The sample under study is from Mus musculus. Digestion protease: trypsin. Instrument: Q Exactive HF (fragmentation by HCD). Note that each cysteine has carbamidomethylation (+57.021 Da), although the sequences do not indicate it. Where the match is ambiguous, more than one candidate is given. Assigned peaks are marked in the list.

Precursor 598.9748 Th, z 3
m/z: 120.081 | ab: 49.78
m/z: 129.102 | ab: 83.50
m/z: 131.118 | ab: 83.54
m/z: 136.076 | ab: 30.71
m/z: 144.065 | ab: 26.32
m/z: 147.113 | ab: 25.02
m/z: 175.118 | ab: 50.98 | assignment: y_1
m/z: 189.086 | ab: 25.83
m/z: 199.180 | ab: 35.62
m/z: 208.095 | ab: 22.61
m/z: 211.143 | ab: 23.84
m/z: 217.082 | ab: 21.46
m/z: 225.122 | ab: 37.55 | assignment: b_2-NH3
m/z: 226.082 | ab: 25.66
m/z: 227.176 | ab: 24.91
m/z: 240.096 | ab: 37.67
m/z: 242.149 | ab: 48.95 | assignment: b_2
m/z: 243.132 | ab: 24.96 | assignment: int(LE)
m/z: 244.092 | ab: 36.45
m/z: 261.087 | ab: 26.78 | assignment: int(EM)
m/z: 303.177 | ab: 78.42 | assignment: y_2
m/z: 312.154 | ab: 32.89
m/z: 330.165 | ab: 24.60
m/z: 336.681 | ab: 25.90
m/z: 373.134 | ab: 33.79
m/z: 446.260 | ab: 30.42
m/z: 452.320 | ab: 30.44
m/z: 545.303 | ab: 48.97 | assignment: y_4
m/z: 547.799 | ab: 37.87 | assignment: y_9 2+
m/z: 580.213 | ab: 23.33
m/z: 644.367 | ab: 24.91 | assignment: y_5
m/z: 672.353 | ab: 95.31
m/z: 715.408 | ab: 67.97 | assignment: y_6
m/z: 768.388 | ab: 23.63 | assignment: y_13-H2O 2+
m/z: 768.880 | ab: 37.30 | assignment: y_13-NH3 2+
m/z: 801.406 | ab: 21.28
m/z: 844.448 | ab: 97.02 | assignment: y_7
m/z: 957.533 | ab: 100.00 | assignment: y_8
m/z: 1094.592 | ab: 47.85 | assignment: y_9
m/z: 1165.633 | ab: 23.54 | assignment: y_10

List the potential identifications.
LQQEMAHLEAVLEQR (confidence 99%)

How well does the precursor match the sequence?
Expected m/z 598.9771; deviation -3.8 ppm.

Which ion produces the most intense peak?
m/z 957.533 is labelled y_8, which refers to the last 8 residues (LEAVLEQR), charge 1+.